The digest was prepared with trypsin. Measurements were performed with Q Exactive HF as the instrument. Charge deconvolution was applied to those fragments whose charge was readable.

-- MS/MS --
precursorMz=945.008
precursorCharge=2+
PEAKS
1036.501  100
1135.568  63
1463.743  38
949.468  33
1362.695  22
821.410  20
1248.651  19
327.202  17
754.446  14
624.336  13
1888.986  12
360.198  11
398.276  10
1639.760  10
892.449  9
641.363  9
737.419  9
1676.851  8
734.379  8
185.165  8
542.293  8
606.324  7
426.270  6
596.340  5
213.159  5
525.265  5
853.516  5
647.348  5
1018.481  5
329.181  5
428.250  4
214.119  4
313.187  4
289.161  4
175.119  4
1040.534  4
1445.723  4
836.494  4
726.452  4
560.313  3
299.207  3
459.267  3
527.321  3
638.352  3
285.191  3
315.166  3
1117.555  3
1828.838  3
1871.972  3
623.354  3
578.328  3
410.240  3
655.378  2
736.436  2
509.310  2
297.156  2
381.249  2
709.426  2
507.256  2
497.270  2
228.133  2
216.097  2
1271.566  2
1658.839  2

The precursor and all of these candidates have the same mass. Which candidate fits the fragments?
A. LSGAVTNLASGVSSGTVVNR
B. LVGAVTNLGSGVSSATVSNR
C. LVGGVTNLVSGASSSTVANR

C fits best. Matched b and y ion counts: 4 for A, 8 for B and 23 for C.

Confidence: 99%
Labelled peaks: 175.119 [y1] | 289.161 [y2] | 360.198 [y3] | 459.267 [y4] | 560.313 [y5] | 647.348 [y6] | 734.379 [y7] | 821.410 [y8] | 892.449 [y9] | 949.468 [y10] | 1036.501 [y11] | 1135.568 [y12] | 1248.651 [y13] | 1362.695 [y14] | 1463.743 [y15] | 1676.851 [y18] | 213.159 [b2] | 327.202 [b4] | 426.270 [b5] | 527.321 [b6] | 641.363 [b7] | 754.446 [b8] | 853.516 [b9] | 1018.481 [y11-H2O] | 1117.555 [y12-H2O] | 1445.723 [y15-H2O] | 1658.839 [y18-H2O] | 509.310 [b6-H2O] | 623.354 [b7-H2O] | 624.336 [b7-NH3] | 736.436 [b8-H2O] | 737.419 [b8-NH3] | 836.494 [b9-NH3] | 185.165 [a2] | 299.207 [a4] | 398.276 [a5] | 726.452 [a8] | 214.119 [internal VGG] | 216.097 [internal TN] | 228.133 [internal NL] | 297.156 [internal VTN-H2O] | 313.187 [internal VGGV] | 315.166 [internal VTN] | 329.181 [internal TNL] | 428.250 [internal VTNL]